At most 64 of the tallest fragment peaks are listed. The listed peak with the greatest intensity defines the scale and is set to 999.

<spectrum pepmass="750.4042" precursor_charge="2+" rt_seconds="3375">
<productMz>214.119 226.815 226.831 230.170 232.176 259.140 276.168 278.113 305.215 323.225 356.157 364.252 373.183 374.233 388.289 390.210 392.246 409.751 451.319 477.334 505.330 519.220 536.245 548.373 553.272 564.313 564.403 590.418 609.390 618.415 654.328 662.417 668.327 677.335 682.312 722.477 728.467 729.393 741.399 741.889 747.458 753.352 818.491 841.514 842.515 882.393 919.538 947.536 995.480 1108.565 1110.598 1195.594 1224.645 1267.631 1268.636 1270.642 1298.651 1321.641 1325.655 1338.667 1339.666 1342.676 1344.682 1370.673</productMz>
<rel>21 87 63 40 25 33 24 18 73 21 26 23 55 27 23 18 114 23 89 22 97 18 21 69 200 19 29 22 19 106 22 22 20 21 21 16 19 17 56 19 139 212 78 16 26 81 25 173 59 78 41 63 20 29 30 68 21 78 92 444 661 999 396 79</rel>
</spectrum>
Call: [TMTpro]-SLIEAEYNTR
Conf.: almost certain, 99%
Alternative assignments: none found
Calculated monoisotopic mass: 1498.7952 Da
Precursor error: -0.9 ppm
Intensity explained: 33%
Cleavages seen: 8 of 9
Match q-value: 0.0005
Protein: DUF4189 domain-containing protein (Bd2553, Q6MK59)
Position in protein: 155-164
Organism: Bdellovibrio bacteriovorus
Measured neutral mass: 1498.794 Da
Fragment matches:
y(2)-NH3	259.140
y(2)	276.168
intact tag	305.215
a(1)	364.252
y(3)-NH3	373.183
y(3)	390.210
b(1)	392.246
a(2)	477.334
b(2)	505.330
y(4)-NH3	536.245
y(4)	553.272
a(3)	590.418
b(3)	618.415
y(5)	682.312
p-H2O++	741.399
p-NH3++	741.889
b(4)	747.458
y(6)	753.352
b(5)	818.491
y(7)	882.393
a(6)	919.538
b(6)	947.536
y(8)	995.480
y(9)	1108.565
b(7)	1110.598
b(8)	1224.645

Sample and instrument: Sample source (organism): Bdellovibrio bacteriovorus HD100. Conditions of this sample: strain: HD100 and K-12 MG1655; material: cell pellet; genotype: wild type; medium: Ca/HEPES buffer. Proteins were cut into peptides with trypsin. Mass spectrometer used: Orbitrap Fusion Lumos.